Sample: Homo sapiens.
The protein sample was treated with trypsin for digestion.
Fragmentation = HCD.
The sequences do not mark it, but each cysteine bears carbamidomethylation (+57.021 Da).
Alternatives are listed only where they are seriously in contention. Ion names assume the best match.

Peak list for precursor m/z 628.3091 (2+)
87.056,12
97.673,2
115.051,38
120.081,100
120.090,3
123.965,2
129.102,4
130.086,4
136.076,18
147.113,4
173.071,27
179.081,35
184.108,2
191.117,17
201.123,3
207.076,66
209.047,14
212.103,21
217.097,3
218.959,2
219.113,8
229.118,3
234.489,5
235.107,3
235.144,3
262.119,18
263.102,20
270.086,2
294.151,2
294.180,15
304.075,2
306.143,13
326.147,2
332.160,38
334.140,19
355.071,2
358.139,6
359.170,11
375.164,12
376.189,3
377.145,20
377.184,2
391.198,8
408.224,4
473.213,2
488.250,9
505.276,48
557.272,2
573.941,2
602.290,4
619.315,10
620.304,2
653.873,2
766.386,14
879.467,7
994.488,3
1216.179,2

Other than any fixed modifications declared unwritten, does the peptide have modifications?
Yes. Modification list: carbamylation on the N-terminus.

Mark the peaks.
y1 at 147.113, y2 at 294.180, y3 at 408.224, y4 at 505.276, y5 at 619.315, y6 at 766.386, y7 at 879.467, y8 at 994.488, b1 at 115.051, b2 at 262.119, b3 at 377.145, y1-H2O at 129.102, y1-NH3 at 130.086, y3-NH3 at 391.198, y4-NH3 at 488.250, y5-NH3 at 602.290, a1 at 87.056, int NP-CO at 184.108, int DL-CO at 201.123, int NP at 212.103, int DL at 229.118, int FD-CO at 235.107, int FD at 263.102, int NPN at 326.147, int FNP at 359.170, int FDL at 376.189, int FNPN at 473.213, immonium F at 120.081

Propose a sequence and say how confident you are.
* (+43.01)-AFDLFNPNFK [0.99]

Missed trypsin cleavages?
No, none.

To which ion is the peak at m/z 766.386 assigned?
That's y6 at m/z 766.386, in other words the last 6 residues (FNPNFK), charge 1+.